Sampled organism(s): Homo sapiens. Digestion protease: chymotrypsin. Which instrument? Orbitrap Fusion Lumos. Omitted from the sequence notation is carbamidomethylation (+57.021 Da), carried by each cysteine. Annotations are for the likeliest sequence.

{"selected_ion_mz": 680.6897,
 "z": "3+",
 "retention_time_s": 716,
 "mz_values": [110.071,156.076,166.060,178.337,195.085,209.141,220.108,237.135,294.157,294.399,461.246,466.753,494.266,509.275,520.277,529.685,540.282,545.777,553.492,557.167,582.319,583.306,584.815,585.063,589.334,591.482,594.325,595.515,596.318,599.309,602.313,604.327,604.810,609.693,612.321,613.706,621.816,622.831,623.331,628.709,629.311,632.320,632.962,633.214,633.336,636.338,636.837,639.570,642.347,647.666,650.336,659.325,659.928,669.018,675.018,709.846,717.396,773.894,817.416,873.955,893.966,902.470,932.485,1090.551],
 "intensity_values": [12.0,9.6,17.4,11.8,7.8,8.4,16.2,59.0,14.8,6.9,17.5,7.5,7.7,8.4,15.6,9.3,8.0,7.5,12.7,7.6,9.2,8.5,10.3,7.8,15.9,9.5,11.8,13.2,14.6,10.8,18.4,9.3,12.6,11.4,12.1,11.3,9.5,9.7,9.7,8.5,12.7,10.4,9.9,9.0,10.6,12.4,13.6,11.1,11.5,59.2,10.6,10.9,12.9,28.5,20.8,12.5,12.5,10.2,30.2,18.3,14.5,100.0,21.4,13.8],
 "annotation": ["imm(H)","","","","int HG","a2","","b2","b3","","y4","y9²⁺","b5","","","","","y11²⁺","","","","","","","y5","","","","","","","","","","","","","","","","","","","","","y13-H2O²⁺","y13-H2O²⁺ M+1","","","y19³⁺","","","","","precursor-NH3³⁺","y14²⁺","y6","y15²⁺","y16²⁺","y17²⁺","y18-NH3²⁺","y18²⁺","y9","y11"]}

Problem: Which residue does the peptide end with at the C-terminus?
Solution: Glutamine, symbol Q.

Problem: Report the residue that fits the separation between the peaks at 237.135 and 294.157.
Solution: The gap equals 57.022 and corresponds to glycine (G), which has a residue mass of 57.021.

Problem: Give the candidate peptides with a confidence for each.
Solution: VHGLSKEQASASGAQKGRTQ
ID confidence: high, 99%
Next best: none close